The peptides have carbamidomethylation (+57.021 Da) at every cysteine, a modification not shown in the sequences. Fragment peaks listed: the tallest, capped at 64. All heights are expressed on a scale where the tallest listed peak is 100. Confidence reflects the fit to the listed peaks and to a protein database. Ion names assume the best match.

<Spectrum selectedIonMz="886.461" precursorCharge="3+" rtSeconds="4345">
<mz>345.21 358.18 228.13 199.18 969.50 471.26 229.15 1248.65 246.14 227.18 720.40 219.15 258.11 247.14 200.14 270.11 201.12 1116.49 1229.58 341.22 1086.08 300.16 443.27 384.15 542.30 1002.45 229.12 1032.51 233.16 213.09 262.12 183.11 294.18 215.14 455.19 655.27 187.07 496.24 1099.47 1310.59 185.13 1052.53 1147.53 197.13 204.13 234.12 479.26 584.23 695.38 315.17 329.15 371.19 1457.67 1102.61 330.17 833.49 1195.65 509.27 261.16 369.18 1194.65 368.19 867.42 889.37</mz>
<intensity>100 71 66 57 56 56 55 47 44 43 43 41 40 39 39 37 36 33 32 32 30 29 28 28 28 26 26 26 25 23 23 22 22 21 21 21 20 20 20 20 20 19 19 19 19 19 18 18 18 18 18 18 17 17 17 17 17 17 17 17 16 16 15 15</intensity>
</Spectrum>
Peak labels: none
Matches: no confident match
Precursor neutral mass: 2656.361 Da

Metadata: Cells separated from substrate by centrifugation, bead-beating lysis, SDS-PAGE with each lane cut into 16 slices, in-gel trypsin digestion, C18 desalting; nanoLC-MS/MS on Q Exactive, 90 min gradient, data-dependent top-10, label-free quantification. Sample conditions: organism: SEM1b microbial consortium (Ruminiclostridium thermocellum, Coprothermobacter proteolyticus, Methanothermobacter thermautotrophicus and others); material: cells from culture; medium: spruce cellulose medium; time: 23 h. Proteolysis was carried out with trypsin. Recorded with HCD fragmentation (instrument: Q Exactive).